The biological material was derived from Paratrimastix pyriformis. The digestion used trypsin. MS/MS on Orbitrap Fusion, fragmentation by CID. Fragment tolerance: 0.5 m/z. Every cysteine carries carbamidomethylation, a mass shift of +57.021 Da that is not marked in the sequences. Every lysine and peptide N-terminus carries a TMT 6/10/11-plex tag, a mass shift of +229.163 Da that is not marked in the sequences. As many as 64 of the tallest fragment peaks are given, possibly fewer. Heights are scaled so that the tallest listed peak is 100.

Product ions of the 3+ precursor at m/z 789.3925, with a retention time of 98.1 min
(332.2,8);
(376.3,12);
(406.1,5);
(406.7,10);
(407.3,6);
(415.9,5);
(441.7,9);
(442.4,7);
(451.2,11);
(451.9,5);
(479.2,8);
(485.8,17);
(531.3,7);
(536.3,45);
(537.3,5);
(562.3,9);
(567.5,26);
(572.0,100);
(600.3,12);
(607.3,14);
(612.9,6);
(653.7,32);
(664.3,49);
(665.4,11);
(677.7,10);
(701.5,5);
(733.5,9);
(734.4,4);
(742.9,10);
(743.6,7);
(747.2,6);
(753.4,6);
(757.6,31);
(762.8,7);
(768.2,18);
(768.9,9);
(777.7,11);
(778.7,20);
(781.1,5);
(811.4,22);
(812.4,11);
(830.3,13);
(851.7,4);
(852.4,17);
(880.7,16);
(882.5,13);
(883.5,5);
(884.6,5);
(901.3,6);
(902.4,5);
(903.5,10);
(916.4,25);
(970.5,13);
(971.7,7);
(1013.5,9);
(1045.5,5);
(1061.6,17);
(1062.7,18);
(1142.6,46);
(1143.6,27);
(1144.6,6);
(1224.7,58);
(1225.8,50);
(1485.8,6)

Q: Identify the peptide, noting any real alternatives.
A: TGIVTEACYPYAM[+15.9949]GACK
Certainty: confident, 99%
Runners-up: none found

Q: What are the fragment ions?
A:
mz,ion
376.3,y1
536.3,y2
607.3,y3
664.3,y4
811.4,y5
882.5,y6
441.7,y6^2+
1045.5,y7
1142.6,y8
572.0,y8^2+
653.7,y9^2+
733.5,y10^2+
768.9,y11^2+
600.3,b4
701.5,b5
830.3,b6
451.2,b7^2+
1061.6,b8
531.3,b8^2+
1224.7,b9
612.9,b9^2+
742.9,b11^2+
778.7,b12^2+
852.4,b13^2+
880.7,b14^2+
916.4,b15^2+
406.7,y5^2+ or b6-H2O^2+
537.3,y2 13C
665.4,y4 13C
812.4,y5 13C
1143.6,y8 13C
1225.8,b9 13C

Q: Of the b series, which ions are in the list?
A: b4, b5, b6, b7, b8, b9, b11, b12, b13, b14 and b15.

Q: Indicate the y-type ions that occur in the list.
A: y1, y2, y3, y4, y5, y6, y7, y8, y9, y10 and y11.

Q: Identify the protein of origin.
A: Cathepsin B (PAPYR_4851, A0ABQ8UJB0), residues 157 to 173.

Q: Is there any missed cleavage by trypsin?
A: None were missed.